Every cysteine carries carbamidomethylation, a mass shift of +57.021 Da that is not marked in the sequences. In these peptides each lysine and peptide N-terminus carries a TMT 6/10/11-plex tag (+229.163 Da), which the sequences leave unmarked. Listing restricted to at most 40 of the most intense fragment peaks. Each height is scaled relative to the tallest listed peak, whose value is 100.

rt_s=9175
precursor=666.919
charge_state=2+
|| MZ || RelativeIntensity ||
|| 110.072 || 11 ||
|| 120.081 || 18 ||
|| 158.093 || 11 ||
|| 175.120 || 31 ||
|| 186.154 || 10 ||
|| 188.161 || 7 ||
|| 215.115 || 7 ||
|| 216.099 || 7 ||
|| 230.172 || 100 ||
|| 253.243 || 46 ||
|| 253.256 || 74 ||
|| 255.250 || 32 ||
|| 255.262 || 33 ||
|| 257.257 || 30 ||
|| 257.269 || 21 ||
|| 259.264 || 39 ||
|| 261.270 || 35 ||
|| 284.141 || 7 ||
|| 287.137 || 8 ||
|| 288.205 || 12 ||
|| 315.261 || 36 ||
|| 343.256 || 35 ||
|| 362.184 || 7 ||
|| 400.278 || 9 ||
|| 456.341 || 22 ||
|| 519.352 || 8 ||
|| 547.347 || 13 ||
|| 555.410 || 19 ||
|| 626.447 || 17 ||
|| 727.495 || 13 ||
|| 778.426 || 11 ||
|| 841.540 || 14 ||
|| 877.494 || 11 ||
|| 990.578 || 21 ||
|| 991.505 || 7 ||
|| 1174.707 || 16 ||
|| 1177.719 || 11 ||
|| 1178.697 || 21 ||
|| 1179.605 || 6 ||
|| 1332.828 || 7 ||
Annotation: 175.120 (y1), 778.426 (y7), 877.494 (y8), 990.578 (y9), 343.256 (b1), 456.341 (b2), 555.410 (b3), 626.447 (b4), 727.495 (b5), 841.540 (b6), 158.093 (y1-NH3), 215.115 (y2-NH3), 362.184 (y3-NH3), 315.261 (a1), 1332.828 (p), 287.137 (internal ATN), 120.081 (F immonium), 230.172 (intact tag)
Leading candidate: ILVATNLFGR (confidence 99%)
Mods: only the fixed ones | Molecular formula: C59[13C]4H106N15[15N]O15 | Calculated mass: 1331.8128 Da | Backbone bonds with an ion: 7 of 9 | From protein: RNA helicase (MGAL_10B028600, A0A8B6HFM6) | Protein positions: 368-377 | Organism: Mytilus galloprovincialis | Neutral mass: 1331.823 Da | Residues the ladder does not order: L7-G9

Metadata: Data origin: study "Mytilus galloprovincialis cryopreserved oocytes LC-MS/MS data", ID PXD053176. The sample was prepared from Mytilus galloprovincialis. Sample conditions: material: oocytes; multiplexed conditions: seawater control, DMSO 1.5 M, ethylene glycol 1.5 M, each cryoprotectant with flash freezing or monitored slow freezing; fraction: 8. Cleaved with trypsin. Spectra were acquired on LTQ Orbitrap Elite.